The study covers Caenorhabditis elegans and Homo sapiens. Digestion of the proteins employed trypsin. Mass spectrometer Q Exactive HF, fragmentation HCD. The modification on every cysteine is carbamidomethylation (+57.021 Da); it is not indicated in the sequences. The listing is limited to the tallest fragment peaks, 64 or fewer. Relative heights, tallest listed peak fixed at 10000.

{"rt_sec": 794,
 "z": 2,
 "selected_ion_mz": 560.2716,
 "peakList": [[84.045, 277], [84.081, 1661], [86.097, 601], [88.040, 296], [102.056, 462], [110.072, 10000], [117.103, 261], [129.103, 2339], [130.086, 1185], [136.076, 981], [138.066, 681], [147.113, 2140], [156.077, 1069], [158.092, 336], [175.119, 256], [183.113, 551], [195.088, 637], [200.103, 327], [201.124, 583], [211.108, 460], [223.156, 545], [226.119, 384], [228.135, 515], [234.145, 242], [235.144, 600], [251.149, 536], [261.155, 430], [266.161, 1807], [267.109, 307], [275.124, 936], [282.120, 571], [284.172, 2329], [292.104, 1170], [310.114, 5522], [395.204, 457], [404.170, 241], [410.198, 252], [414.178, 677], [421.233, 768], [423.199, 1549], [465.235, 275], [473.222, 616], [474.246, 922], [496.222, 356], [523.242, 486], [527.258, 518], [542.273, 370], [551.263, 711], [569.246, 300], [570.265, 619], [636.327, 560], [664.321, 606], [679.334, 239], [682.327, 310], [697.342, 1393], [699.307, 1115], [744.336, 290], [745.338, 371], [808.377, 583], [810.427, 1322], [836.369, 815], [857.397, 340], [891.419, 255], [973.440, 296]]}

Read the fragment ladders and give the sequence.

The 2+ precursor ion, m/z 560.2716, has neutral mass 1118.529 Da.

Starting from water plus a proton (19.018), the y series reads from the C-terminus:
y1 147.113: +128.095 = K
y2 284.172: +137.059 = H
y3 421.233: +137.061 = H
y5 697.342: +276.109 = a gap (could be E + F, in either order)
y6 810.427: +113.085 = L/I
Subtracting the last y ion from MH+: 309.11 = a stretch that the mass alone does not identify

b series (read from the N-terminus; start 1.007, a proton):
b(n) 310.114: +309.107 = a stretch that the mass alone does not identify
b(n) 423.199: +113.085 = L/I
b(n) 570.265: +147.066 = F
b(n) 699.307: +129.042 = E
b(n) 836.369: +137.062 = H
MH+ minus water minus the last b ion: 265.16 = a gap (could be H + K, in either order)

Combined: {309.107}LFEHHK. These steps give only the mass of each gap. Leu and Ile weigh the same, so both are written L.

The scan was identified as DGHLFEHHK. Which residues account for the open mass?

DGH accounts for the 309.107 gap (calc. 309.107).
Peptide mass: 1118.526 Da (calculated).

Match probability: 0.99
Explained peaks: E-H2O immonium = 84.045, K-NH3 immonium = 84.081, L/I immonium = 86.097, a1+ = 88.040, E immonium = 102.056, H immonium = 110.072, y1-H2O+ = 129.103, y1-NH3+ = 130.086, y1+ = 147.113, GH internal = 195.088, HL-CO internal = 223.156, HL internal = 251.149, y2-H2O+ = 266.161, EH internal = 267.109, HH internal = 275.124, a3+ = 282.120, y2+ = 284.172, b3-H2O+ = 292.104, b3+ = 310.114, a4+ = 395.204, EHH internal = 404.170, FEH internal = 414.178, y3+ = 421.233, b4+ = 423.199, y7++ = 474.246, HLFE internal = 527.258, a5+ = 542.273, parent-H2O++ = 551.263, b5+ = 570.265, y5-H2O+ = 679.334, y5+ = 697.342, b6+ = 699.307, a7+ = 808.377, y6+ = 810.427, b7+ = 836.369